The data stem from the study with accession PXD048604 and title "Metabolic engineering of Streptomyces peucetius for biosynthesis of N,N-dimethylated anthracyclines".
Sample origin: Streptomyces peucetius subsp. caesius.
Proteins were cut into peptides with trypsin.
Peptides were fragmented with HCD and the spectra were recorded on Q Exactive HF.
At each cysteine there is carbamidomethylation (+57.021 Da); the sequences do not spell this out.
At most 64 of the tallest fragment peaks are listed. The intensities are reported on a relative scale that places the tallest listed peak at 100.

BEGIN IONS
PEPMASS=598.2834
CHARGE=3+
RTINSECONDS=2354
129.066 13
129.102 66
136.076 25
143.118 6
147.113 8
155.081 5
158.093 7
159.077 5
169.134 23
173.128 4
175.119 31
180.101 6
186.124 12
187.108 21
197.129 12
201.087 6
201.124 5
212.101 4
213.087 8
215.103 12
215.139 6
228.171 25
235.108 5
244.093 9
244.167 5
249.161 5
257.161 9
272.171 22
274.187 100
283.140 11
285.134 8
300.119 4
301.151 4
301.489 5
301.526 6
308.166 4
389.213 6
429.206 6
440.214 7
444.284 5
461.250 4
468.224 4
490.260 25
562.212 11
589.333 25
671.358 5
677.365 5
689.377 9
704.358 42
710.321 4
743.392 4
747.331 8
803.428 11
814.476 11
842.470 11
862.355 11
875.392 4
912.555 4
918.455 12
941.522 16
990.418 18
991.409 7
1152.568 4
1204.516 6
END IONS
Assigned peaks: 175.119 = y1, 274.187 = y2, 389.213 = y3, 490.260 = y4, 589.333 = y5, 704.358 = y6, 803.428 = y7, 918.455 = y8, 129.066 = b2, 244.093 = b3, 429.206 = b5, 875.392 = b9, 990.418 = b10, 1204.516 = b12, 158.093 = y1-NH3, 257.161 = y2-NH3, 173.128 = internal VT-CO, 186.124 = internal GK, 187.108 = internal DV-CO, 201.124 = internal VT, 213.087 = internal PD, 215.103 = internal DV, 235.108 = internal SF, 300.119 = internal PDS, 301.151 = internal DGK, 562.212 = internal PDSFD
Call: GADGKPDSFDVDVTDVR (99%)
Precursor mass error: +0.5 ppm
Intensity explained: 52%
Observed mass: 1791.828 Da
Stretches of unproven order: G1-A2, G4-K5, P6-F9